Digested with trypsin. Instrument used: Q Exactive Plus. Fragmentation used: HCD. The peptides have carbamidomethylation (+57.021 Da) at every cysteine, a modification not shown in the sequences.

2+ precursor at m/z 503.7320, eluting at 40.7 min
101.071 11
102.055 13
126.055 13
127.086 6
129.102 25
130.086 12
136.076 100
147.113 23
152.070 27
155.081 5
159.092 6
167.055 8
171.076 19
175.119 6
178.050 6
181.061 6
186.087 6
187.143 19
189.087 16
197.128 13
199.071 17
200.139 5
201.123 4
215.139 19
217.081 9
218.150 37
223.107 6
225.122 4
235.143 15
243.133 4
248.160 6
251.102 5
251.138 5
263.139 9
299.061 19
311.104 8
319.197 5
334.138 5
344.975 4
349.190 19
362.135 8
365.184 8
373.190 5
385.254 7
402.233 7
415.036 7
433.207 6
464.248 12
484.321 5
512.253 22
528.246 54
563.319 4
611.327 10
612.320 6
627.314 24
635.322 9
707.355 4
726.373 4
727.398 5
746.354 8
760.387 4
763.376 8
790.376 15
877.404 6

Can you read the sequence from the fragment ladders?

Precursor record: m/z 503.7320 | charge 2+ | neutral mass 1005.449 Da.

Reading the y ions from the C-terminus, with water plus a proton (19.018) as the start:
y1 147.113: +128.095 = K
y2 218.150: +71.037 = A
y3 365.184: +147.034 = M(+15.99)
y4 528.246: +163.062 = Y
y5 627.314: +99.068 = V
y6 790.376: +163.062 = Y
y7 877.404: +87.028 = S
MH+ - last y ion: 129.05 = E

The assignment is ESYVYM[Oxidation]AK, and calculation gives its mass as 1005.448 Da.

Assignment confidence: 0.99
Assigned peaks:
102.055,a1
129.102,y1-18
130.086,y1-17
136.076,Y immonium
147.113,y1
189.087,a2
199.071,b2-18
200.139,y2-18
201.123,y2-17
217.081,b2
218.150,y2
223.107,int SY-28
235.143,int YV-28
251.102,int SY
263.139,int YV
311.104,int YM[Oxidation]
362.135,b3-18
365.184,y3
464.248,y4-64
528.246,y4
563.319,y5-64
627.314,y5
790.376,y6
877.404,y7